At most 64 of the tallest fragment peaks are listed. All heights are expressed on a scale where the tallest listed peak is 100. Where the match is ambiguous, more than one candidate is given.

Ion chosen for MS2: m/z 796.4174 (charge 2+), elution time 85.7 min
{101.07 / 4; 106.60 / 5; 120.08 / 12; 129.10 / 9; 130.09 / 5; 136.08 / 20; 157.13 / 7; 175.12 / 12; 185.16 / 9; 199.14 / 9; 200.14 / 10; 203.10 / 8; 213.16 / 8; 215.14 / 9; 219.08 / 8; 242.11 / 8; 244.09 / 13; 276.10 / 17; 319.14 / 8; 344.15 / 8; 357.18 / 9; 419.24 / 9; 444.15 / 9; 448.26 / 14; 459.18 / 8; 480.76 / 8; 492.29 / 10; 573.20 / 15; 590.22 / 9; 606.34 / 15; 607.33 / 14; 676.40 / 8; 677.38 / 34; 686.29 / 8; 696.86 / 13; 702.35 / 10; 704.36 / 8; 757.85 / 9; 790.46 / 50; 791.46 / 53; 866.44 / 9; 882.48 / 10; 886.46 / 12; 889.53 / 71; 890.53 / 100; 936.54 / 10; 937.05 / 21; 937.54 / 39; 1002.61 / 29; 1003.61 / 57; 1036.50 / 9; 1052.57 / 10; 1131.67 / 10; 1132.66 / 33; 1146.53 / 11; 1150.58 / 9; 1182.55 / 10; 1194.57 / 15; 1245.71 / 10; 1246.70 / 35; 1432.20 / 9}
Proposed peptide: MSGANEIVLANGIFR
Chance of being right: 99%
Could also be: -
Monoisotopic mass: 1590.8188 Da | Bond coverage: 11 of 14 | Source protein: Transmembrane protein (TGME49_225330, S8G5S4) | Protein positions: 395-409 | Precursor neutral mass: 1590.820 Da | Stretches of unproven order: M1-S2, G12-F14
Annotated peaks:
120.08,imm(F)
175.12,y1
219.08,b2
276.10,b3
357.18,internal NEI
444.15,b5-NH3
492.29,y4
573.20,b6-NH3
590.22,b6
606.34,y5
677.38,y6
686.29,b7-NH3
790.46,y7
889.53,y8
1002.61,y9
1131.67,y10
1245.71,y11

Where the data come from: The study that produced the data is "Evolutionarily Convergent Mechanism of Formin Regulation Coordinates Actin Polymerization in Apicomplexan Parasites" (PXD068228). The sample is from Toxoplasma gondii ME49. Recorded for this sample: strain: ME49; extract: in-gel tryptic digest. Digested with trypsin. The spectra were recorded on Orbitrap Eclipse.